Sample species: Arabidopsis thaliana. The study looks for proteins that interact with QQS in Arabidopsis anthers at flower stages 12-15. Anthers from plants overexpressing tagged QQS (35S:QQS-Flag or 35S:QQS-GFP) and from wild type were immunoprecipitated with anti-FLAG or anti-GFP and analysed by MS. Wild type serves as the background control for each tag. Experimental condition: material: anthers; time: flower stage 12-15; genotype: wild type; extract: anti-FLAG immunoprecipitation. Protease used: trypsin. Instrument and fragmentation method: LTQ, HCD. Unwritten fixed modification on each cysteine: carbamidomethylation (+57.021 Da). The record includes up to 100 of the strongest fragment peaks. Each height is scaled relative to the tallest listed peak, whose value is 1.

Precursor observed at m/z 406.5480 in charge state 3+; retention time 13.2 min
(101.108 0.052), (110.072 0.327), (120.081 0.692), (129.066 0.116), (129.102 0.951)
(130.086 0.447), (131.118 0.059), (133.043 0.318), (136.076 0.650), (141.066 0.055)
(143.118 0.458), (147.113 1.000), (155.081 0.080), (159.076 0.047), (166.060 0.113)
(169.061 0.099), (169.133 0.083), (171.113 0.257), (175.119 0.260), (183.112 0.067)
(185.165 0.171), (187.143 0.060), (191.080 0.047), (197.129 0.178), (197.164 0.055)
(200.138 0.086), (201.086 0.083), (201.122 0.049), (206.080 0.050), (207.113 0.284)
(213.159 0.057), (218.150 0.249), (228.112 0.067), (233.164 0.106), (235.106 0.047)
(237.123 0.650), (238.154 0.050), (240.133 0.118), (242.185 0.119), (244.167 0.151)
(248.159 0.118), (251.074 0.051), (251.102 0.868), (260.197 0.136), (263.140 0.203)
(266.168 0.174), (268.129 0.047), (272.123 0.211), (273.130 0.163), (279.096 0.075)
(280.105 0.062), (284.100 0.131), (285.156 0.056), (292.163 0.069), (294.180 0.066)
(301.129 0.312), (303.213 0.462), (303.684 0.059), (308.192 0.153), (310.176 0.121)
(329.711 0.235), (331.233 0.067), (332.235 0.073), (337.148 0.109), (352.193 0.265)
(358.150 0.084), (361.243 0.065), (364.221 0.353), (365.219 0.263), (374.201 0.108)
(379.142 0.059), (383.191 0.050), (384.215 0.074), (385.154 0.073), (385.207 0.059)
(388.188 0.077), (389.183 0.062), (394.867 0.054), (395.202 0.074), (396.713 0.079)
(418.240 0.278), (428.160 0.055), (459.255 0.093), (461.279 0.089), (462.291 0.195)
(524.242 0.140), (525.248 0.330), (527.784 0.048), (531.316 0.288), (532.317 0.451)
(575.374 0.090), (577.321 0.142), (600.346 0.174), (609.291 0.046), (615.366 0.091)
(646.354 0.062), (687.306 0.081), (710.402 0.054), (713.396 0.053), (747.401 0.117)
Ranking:
1. YHGLTDIDKR (confidence 99%)
Modified residues: none | Elemental formula: C53H84N16O17 | Calculated mass: 1216.6200 Da | Precursor error: +1.8 ppm | Explained intensity: 20% | Cleavages seen: 9 of 9 | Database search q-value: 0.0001
Peak annotations: 101.108: imm K | 110.072: imm H | 136.076: imm Y | 175.119: y1 | 266.168: y4++ | 273.130: a2 | 301.129: b2 | 303.213: y2 | 352.193: y9+++ | 358.150: b3 | 374.201: y6++ | 418.240: y3 | 459.255: y8++ | 527.784: y9++ | 646.354: y5 | 687.306: b6 | 747.401: y6